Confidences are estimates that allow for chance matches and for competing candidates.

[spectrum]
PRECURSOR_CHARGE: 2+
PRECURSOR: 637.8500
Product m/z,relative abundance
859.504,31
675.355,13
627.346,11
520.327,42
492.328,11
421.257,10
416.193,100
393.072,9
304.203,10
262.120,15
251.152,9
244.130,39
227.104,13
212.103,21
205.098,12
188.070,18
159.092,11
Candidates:
  HLGLVPLEPGGW, 99%
Modified residues: none
Chemical formula: C61H91N15O15
Matched intensity: 73%
Source protein: Insulin receptor substrate 4 (IRS4, O14654)
Location: 360-371
Species: Homo sapiens
Observed mass: 1273.685 Da
Cleavage: one end was not made by the enzyme
Residues the ladder does not order: H1-L2, G3-L4, P6-E8, P9-G10
Labelled peaks: 159.092 -> immonium W | 205.098 -> y1 | 212.103 -> int PGG | 227.104 -> int EP | 251.152 -> b2 | 262.120 -> y2 | 416.193 -> y4 | 421.257 -> b4 | 492.328 -> a5 | 520.327 -> b5 | 859.504 -> b8

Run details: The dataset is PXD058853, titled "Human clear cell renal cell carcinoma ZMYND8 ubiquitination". The sample material stems from Homo sapiens. Sample details: strain: HEK293T; material: cell lysate immunoprecipitate; genotype: overexpression of tagged ZMYND8, ubiquitin and SPOP. The enzyme used for digestion was trypsin. The mass spectrometer used for acquisition was LTQ Orbitrap Elite. Fragment m/z values are singly charged equivalents where a charge could be assigned, and as recorded otherwise.